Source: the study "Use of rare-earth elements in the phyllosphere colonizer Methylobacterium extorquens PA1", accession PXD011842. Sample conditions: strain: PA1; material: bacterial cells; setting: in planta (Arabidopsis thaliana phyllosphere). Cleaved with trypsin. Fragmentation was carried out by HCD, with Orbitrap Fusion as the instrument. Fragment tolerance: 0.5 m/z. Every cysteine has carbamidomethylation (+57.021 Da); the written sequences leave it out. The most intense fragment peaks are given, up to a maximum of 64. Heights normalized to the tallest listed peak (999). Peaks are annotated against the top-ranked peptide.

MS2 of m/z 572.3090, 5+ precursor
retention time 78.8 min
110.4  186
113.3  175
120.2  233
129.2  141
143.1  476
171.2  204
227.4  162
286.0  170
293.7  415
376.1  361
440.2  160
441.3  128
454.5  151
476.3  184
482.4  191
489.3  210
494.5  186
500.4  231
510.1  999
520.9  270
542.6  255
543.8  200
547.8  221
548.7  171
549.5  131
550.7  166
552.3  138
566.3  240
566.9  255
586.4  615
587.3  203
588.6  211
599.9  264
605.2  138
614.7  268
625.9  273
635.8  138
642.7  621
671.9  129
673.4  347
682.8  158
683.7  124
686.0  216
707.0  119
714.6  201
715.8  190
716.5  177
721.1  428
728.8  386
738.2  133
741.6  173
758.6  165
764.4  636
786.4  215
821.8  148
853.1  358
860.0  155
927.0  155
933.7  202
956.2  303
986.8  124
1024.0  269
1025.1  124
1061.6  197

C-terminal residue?
Arginine, i.e. R.

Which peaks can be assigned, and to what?
376.1	y3
489.3	y4
586.4	y5
293.7	y5^2
673.4	y6
786.4	y7
1061.6	y9
927.0	y16^2
1024.0	y18^2
721.1	y19^3
171.2	b2
635.8	b13^2
642.7	b18^3
143.1	a2
599.9	y10^2 or b17^3
120.2	imm(F)
587.3	y5+i

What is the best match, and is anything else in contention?
LGIDAVELHGAHGYLLHQFLSPLSNR (99%)

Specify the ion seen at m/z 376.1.
m/z 376.1 is identified as y3, representing the last 3 residues (SNR), charge 1+.